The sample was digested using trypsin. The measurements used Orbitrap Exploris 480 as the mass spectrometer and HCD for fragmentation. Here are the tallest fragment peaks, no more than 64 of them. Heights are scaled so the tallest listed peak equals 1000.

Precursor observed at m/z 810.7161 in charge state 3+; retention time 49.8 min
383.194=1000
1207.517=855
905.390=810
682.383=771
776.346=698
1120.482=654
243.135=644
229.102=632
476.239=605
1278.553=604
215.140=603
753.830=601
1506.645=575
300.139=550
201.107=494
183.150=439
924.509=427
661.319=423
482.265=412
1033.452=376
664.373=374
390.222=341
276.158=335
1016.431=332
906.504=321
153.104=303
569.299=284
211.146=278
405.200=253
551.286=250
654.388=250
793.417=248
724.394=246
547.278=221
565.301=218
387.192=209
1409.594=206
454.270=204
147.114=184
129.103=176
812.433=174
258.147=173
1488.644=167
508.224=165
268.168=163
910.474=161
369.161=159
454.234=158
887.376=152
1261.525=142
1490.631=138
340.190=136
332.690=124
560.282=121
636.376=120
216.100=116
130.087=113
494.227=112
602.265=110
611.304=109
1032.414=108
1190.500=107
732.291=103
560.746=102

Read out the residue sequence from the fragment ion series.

The 3+ precursor at m/z 810.7161 corresponds to a neutral mass of 2429.126 Da.

y ladder, read from the C-terminal end, beginning with water plus a proton (19.018):
y1 147.114: +128.096 = K
y2 276.158: +129.044 = E
y3 405.200: +129.042 = E
y4 476.239: +71.039 = A
y5 547.278: +71.039 = A
y6 661.319: +114.041 = N
y7 776.346: +115.027 = D
y8 905.390: +129.044 = E
y9 1033.452: +128.062 = Q
y10 1120.482: +87.030 = S
y11 1207.517: +87.035 = S
y12 1278.553: +71.036 = A
y13 1409.594: +131.041 = M
y14 1506.645: +97.051 = P
From the last y ion to the whole peptide (MH+): 923.49 = a gap, left open

For the b series, read from the N-terminus and start from a proton (1.007):
b2 243.135: +242.128 = possibly E + L/I, or K + N (order not shown)
b3 340.190: +97.055 = P
b 724.394: +384.204 = a gap, left open
b 924.509: +200.115 = possibly L/I + S, or T + V (order not shown)

These steps get as far as [242.128]P[384.204][200.115]PMASSQEDNAAEEK, leaving the gaps open.

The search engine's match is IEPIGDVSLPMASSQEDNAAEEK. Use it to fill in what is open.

IE accounts for the 242.128 gap (calc. 242.127).
IGDV accounts for the 384.204 gap (calc. 384.201).
SL accounts for the 200.115 gap (calc. 200.116).
Whole peptide: calculated 2429.127 Da, measured 2429.126.

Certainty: almost certain
Marked peaks:
y1-H2O	129.103
y1-NH3	130.087
y1	147.114
int(PI-CO)	183.150
int(PM-CO)	201.107
int(PI)	211.146
a2	215.140
int(SQ)	216.100
int(PM)	229.102
b2	243.135
y2-H2O	258.147
int(PIG)	268.168
y2	276.158
int(PMA)	300.139
b3	340.190
int(PIGD)	383.194
y3-H2O	387.192
y3	405.200
y4	476.239
int(PIGDV)	482.265
y9-H2O++	508.224
y5	547.278
y10++	560.746
int(PIGDVS)	569.299
int(PMASSQ)	602.265
y6	661.319
b7	724.394
y14++	753.830
y7	776.346
b8-H2O	793.417
y8-H2O	887.376
y8	905.390
b9-H2O	906.504
b9	924.509
y9-NH3	1016.431
y9	1033.452
y10	1120.482
y11-NH3	1190.500
y11	1207.517
y12-NH3	1261.525
y12	1278.553
y13	1409.594
y14-H2O	1488.644
y14	1506.645